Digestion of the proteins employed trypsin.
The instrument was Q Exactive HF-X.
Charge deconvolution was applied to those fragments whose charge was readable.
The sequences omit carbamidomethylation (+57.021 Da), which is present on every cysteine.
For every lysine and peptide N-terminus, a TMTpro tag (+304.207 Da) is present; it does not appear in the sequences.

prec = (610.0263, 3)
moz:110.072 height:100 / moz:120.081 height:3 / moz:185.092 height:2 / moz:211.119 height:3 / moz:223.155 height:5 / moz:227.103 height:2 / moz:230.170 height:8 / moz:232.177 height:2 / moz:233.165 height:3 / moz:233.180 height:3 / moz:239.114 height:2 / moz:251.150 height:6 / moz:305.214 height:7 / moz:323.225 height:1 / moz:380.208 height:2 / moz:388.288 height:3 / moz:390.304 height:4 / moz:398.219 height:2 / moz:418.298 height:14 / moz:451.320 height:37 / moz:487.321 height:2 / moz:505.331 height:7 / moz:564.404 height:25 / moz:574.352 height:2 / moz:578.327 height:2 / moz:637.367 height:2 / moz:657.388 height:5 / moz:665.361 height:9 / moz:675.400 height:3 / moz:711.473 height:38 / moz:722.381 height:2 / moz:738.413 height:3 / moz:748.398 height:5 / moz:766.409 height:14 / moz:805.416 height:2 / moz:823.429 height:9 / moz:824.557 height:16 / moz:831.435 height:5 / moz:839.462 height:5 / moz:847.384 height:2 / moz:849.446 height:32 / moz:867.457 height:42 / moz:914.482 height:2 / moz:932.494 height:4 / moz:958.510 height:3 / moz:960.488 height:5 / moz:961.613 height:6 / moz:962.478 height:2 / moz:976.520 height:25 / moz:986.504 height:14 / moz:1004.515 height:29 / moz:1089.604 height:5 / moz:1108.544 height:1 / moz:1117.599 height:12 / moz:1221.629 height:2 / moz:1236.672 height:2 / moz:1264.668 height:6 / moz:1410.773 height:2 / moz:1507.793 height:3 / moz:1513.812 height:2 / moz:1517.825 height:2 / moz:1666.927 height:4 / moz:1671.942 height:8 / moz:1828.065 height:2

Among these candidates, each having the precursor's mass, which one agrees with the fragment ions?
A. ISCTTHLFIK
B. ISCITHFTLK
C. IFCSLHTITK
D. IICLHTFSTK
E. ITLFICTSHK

A (ISCTTHLFIK). Count of matched b and y ions: 14 for A, 7 for B, 3 for C, 3 for D and 4 for E.

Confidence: firm, 99%
Matched peaks: 110.07 is imm H; 120.08 is imm F; 211.12 is int. TH-CO; 223.16 is int. HL-CO; 239.11 is int. TH; 251.15 is int. HL; 305.21 is cleaved tag; 390.30 is a1; 398.22 is int. HLF; 418.30 is b1; 451.32 is y1; 487.32 is b2-H2O; 505.33 is b2; 564.40 is y2; 637.37 is a3; 665.36 is b3; 711.47 is y3; 738.41 is a4; 748.40 is b4-H2O; 766.41 is b4; 824.56 is y4; 839.46 is a5; 849.45 is b5-H2O; 867.46 is b5; 961.61 is y5; 976.52 is a6; 986.50 is b6-H2O; 1004.52 is b6; 1089.60 is a7; 1117.60 is b7; 1236.67 is a8; 1264.67 is b8; 1410.77 is y9; 1828.07 is precursor